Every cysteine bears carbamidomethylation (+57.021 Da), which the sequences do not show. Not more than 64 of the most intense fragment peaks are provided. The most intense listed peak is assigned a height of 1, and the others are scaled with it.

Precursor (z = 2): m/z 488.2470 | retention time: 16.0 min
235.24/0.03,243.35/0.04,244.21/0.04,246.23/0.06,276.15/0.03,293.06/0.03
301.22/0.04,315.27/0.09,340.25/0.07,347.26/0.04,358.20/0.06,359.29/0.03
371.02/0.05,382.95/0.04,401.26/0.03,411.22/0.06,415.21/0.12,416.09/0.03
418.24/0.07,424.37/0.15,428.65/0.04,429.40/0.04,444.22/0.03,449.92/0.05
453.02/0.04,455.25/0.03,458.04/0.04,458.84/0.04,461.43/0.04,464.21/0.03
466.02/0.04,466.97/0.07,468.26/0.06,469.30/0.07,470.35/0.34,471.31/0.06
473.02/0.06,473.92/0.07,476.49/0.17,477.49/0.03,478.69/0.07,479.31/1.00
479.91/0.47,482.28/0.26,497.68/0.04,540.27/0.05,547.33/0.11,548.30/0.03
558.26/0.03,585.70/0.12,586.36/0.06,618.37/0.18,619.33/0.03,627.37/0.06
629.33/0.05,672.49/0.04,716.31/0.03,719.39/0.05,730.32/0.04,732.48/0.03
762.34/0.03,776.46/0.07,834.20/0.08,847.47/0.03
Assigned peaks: 246.23: y2; 347.26: y3; 418.24: y4; 547.33: y5; 618.37: y6; 719.39: y7; 776.46: y8; 847.47: y9; 424.37: y9++; 358.20: b5; 558.26: b7; 629.33: b8; 730.32: b9; 415.21: y9-H2O++; 340.25: b5-H2O; 411.22: b6-H2O; 540.27: b7-H2O; 479.31: precursor-H2O++; 548.30: y5 M+1; 619.33: y6 M+1
Interpretation: GAAGTAEATAR 0.99
Theoretical neutral mass: 974.4781 Da
Intensity explained: 43%
Protein match: Basal cell adhesion molecule (BCAM, P50895)
Residues: 130-140
Termini: one end was not made by the enzyme

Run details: The sample under study is from Homo sapiens. Conditions of this sample: method: Orbitrap Fusion Lumos, trypsin digest, CID. Cleaved with trypsin. Fragment ions were generated by CID. Fragment m/z values are accurate only to about 0.5.